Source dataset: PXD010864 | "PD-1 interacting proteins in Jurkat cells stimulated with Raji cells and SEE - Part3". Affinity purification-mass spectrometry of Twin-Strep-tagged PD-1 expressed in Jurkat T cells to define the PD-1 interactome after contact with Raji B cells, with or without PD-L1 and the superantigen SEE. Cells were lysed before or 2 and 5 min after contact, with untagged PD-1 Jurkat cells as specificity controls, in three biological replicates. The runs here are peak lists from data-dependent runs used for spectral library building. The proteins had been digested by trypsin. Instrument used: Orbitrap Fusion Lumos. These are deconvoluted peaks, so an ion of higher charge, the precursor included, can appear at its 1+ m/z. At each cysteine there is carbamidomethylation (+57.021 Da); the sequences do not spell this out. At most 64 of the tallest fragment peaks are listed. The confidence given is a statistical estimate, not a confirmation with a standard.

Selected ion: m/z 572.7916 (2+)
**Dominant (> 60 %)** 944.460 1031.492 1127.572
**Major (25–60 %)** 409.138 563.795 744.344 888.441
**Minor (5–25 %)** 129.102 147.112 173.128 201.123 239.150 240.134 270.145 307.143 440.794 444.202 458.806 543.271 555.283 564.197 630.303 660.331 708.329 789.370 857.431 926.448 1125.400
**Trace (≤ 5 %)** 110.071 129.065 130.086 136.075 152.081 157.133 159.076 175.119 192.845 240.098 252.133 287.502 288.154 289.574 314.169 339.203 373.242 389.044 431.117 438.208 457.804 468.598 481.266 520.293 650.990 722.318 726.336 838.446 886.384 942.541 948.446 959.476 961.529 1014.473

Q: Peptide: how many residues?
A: The peptide has 10 residues.

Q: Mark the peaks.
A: 147.112 y1 +K; 307.143 y2 +C; 444.202 y3 +H; 543.271 y4 +V; 630.303 y5 +S; 744.344 y6 +N; 857.431 y7 +L; 944.460 y8 +S; 1031.492 y9 +S; 201.123 b2 +IS; 288.154 b3 +S; 838.446 b8; 129.102 y1-H2O; 130.086 y1-NH3; 726.336 y6-H2O; 926.448 y8-H2O; 1014.473 y9-NH3; 270.145 b3-H2O; 173.128 a2; 438.208 internal NSVH; 110.071 immonium H

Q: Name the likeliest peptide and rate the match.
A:
* ISSLNSVHCK | 99%

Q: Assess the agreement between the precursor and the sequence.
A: Calculation gives m/z 572.7926, hence an error of -1.7 ppm.